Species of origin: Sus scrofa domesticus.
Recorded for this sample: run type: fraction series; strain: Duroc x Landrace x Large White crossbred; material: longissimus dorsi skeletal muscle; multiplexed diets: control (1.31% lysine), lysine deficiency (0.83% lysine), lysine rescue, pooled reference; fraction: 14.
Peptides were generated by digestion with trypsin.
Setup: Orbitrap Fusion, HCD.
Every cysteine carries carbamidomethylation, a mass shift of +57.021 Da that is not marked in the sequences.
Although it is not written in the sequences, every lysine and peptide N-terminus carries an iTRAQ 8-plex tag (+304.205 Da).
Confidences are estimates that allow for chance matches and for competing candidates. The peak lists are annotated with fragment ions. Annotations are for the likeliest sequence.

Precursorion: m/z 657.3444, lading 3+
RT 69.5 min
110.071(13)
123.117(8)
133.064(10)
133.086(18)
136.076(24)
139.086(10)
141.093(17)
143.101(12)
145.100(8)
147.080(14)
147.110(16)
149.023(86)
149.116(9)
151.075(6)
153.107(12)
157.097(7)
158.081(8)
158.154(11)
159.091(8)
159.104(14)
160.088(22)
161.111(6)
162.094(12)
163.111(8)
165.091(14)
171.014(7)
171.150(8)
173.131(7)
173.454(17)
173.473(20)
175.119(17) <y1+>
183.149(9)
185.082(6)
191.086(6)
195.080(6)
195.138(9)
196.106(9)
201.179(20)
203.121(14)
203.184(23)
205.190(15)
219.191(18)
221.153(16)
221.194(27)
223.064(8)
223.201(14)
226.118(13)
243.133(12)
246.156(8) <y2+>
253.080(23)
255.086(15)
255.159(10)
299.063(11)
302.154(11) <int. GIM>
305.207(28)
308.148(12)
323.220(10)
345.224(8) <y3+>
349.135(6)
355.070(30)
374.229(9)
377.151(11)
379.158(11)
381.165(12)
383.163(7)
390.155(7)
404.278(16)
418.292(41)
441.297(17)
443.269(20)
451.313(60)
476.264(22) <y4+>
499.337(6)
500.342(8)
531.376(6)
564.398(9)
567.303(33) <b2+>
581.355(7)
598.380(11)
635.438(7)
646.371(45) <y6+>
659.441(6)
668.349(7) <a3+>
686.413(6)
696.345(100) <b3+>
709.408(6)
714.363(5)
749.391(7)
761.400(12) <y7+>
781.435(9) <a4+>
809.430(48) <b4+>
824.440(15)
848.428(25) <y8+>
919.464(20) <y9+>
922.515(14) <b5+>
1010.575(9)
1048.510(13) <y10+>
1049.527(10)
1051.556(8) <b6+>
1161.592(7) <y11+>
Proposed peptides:
  FDEILEASDGIMVAR	99%
Precursor mass error: -1.0 ppm | Intensity explained: 26% | Bond coverage: 12 of 14 | Protein: Pyruvate kinase (PKM, A0A0B8S031) | Organism: Sus scrofa | Residues the ladder does not order: F1-D2, G10-I11